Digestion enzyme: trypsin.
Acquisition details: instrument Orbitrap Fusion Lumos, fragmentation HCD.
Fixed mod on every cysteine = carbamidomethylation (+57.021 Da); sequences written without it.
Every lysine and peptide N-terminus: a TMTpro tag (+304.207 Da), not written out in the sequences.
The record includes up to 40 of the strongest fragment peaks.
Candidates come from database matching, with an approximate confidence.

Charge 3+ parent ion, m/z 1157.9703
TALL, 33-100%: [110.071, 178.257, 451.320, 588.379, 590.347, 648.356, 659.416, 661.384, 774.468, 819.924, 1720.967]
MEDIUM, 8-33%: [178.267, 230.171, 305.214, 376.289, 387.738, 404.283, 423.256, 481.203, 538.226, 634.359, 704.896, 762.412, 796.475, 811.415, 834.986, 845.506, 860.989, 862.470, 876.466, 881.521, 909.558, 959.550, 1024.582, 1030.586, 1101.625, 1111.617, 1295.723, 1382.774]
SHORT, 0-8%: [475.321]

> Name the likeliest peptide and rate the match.
#1 VADALANAAGHLDDLPGALSALSDLHAHK, probability 99%

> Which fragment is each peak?
y1 451.32
y2 588.38
y3 659.42
y4 796.48
y5 909.56
y6 1024.58
y7 1111.62
y10 1382.77
y14 1720.97
y14^2 860.99
b1 404.28
b2 475.32
b3 590.35
b4 661.38
b5 774.47
b6 845.51
b7 959.55
b8 1030.59
b9 1101.63
b11^2 648.36
b12^2 704.90
b13^2 762.41
b14^2 819.92
b15^2 876.47
b14-17^2 811.42
a1 376.29
int. HLDD 481.20
imm H 110.07
whole tag 305.21

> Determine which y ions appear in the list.
y1, y2, y3, y4, y5, y6, y7, y10 and y14.

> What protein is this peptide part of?
Alpha globin 1 (Hba-a1, Q91VB8), residues 63 to 91 (not unique: other genes encoding it, 5).